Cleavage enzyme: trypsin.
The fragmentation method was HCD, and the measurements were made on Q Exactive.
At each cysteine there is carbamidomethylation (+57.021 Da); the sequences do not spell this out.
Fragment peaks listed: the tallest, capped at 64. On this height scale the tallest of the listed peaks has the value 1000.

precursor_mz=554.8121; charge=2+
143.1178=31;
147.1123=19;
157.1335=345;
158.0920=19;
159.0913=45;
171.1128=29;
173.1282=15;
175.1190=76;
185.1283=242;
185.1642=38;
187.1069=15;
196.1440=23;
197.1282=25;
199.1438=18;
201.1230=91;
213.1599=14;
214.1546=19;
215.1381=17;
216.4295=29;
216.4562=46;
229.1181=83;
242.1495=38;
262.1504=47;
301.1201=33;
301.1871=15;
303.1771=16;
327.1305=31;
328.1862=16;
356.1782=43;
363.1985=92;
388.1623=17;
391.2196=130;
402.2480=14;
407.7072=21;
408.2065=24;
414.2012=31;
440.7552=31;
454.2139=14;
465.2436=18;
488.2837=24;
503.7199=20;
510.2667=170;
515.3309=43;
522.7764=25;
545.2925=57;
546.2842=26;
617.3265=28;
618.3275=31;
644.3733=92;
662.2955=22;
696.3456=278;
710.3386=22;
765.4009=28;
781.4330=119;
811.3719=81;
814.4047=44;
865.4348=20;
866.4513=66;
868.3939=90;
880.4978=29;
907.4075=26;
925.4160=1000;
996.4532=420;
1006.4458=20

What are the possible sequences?
- DLVHELVQR [confident]

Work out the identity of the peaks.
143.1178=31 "?";
147.1123=19 "?";
157.1335=345 "?";
158.0920=19 "y1-NH3";
159.0913=45 "?";
171.1128=29 "?";
173.1282=15 "?";
175.1190=76 "y1";
185.1283=242 "?";
185.1642=38 "?";
187.1069=15 "?";
196.1440=23 "?";
197.1282=25 "?";
199.1438=18 "?";
201.1230=91 "a2";
213.1599=14 "?";
214.1546=19 "?";
215.1381=17 "?";
216.4295=29 "?";
216.4562=46 "?";
229.1181=83 "b2";
242.1495=38 "?";
262.1504=47 "?";
301.1201=33 "?";
301.1871=15 "?";
303.1771=16 "y2";
327.1305=31 "?";
328.1862=16 "b3";
356.1782=43 "?";
363.1985=92 "?";
388.1623=17 "?";
391.2196=130 "y6^2";
402.2480=14 "y3";
407.7072=21 "?";
408.2065=24 "?";
414.2012=31 "?";
440.7552=31 "y7^2";
454.2139=14 "?";
465.2436=18 "b4";
488.2837=24 "?";
503.7199=20 "?";
510.2667=170 "?";
515.3309=43 "y4";
522.7764=25 "?";
545.2925=57 "?";
546.2842=26 "?";
617.3265=28 "?";
618.3275=31 "?";
644.3733=92 "y5";
662.2955=22 "?";
696.3456=278 "?";
710.3386=22 "?";
765.4009=28 "?";
781.4330=119 "y6";
811.3719=81 "?";
814.4047=44 "?";
865.4348=20 "?";
866.4513=66 "?";
868.3939=90 "?";
880.4978=29 "y7";
907.4075=26 "?";
925.4160=1000 "?";
996.4532=420 "?";
1006.4458=20 "?"
Looks chimeric with: LAGGDWFTSR [z=2] - b2 185.1283, b3 242.1495, y2 262.1504, y3 363.1985, b5 414.2012, y4 510.2667, y5 696.3456, y6 811.3719, y7 868.3939, y8 925.4160, y9 996.4532